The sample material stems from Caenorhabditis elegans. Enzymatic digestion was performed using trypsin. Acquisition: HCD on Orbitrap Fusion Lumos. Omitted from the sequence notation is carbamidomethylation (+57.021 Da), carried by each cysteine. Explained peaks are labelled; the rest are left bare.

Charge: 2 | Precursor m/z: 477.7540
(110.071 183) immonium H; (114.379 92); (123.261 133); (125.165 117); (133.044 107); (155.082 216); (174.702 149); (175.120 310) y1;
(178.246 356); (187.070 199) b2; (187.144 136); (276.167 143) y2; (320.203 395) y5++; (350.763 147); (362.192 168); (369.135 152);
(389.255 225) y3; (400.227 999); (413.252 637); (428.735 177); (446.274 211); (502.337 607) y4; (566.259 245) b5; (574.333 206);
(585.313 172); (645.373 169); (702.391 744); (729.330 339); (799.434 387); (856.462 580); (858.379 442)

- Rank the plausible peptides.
  GEEHLITR
Estimated probability: 0.99

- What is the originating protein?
  26S proteasome non-ATPase regulatory subunit 3 (rpn-3, Q04908), residues 49 to 56.

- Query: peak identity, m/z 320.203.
  The ion observed at m/z 320.203 is y5++. It represents the last 5 residues (HLITR), charge 2+.